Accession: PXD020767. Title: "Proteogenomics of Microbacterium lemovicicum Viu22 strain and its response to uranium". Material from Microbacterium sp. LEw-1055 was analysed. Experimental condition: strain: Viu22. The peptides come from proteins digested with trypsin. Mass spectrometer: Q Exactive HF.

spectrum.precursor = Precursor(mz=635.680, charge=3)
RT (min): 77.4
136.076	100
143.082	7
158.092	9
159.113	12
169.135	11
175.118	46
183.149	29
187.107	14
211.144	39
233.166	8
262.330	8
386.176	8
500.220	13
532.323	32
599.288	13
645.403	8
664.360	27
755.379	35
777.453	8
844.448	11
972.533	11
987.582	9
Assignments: 136.076 Imm-Y | 183.149 internal PI-CO | 211.144 internal PI | 386.176 b3 | 500.220 b4 | 599.288 b5 | 664.360 y6 | 755.379 b7 | 777.453 y7 | 987.582 y9
Candidates, best first:
* RNDNVVGYPILPVYASK: probable, 90%
Modifications: none
Monoisotopic mass: 1904.0156 Da
Explained intensity: 61%
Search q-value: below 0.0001
Observed mass: 1904.018 Da
Stretches of unproven order: R1-D3, V6-G7, P9-I10, P12-K17